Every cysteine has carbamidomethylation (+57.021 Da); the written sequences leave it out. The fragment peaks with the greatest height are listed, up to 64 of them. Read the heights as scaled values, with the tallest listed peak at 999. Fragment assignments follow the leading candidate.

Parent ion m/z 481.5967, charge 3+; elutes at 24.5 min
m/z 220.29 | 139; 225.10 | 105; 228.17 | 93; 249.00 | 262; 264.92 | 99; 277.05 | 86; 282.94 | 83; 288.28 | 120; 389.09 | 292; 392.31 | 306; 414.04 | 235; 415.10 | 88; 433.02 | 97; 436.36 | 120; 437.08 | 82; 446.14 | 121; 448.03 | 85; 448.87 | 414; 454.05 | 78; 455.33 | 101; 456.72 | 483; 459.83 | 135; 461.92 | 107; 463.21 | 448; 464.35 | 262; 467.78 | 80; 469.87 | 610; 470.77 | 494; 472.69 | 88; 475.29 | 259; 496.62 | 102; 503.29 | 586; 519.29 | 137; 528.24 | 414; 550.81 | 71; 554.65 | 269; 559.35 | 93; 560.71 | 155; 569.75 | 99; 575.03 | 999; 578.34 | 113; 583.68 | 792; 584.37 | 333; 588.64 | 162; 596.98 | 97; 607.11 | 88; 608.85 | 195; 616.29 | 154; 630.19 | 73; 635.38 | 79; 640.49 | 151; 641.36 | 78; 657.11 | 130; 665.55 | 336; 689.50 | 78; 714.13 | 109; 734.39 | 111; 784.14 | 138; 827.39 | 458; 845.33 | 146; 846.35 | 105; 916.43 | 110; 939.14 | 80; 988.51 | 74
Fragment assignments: 288.28 (y2 +IR), 389.09 (y3 +T), 503.29 (y4 +N), 616.29 (y5 +I), 916.43 (y8 +NGE), 583.68 (y10²⁺ +IH), 640.49 (y11²⁺ +L), 277.05 (b2 +YL), 827.39 (b7), 414.04 (b7²⁺), 528.24 (b9²⁺ +IN), 578.34 (b10²⁺ +T), 461.92 (b8-H2O²⁺)
Candidate: YLIHNGEINTIR - 99%
PTMs: none
Chemical formula: C64H103N19O19
Mass error: +0.4 ppm
Matched intensity: 28%
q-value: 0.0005
Order not fixed by the main ion series: I3-H4, N5-E7, I11-R12

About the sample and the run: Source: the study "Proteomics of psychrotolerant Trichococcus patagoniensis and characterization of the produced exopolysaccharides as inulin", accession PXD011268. The sample is from Trichococcus patagoniensis. Enzyme used for proteolysis: trypsin. For these measurements the instrument was LTQ Orbitrap and fragmentation was done by CID. The fragment scans are low resolution (about ±0.5 m/z).